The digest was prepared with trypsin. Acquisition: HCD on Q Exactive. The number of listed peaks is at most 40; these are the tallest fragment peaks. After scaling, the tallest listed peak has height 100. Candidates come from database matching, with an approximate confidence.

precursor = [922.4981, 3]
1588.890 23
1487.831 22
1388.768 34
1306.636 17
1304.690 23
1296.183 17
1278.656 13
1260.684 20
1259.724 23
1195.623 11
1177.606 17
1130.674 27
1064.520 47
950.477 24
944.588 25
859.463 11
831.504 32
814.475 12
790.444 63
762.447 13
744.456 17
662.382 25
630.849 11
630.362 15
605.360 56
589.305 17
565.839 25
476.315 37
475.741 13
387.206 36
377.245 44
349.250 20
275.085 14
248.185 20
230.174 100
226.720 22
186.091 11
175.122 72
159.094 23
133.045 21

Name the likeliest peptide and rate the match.
(tmt)-FVEGQC(cam)NLTVEEWLSK(tmt)PDR (99%)

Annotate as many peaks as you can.
C(cam) immonium 133.045
W immonium 159.094
y1 175.122
int. GQ 186.091
whole tag 230.174
int. C(cam)N 275.085
a1 349.250
b1 377.245
y3 387.206
b2 476.315
y7^2 565.839
b3 605.360
y8^2 630.362
b4 662.382
a5 762.447
b5 790.444
y5-NH3 814.475
y5 831.504
y6 944.588
b6 950.477
b7 1064.520
y7 1130.674
b8 1177.606
y8 1259.724
b9 1278.656
b18^2 1296.183
y9 1388.768
y10 1487.831
y11 1588.890

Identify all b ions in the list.
b1, b2, b3, b4, b5, b6, b7, b8, b9 and b18.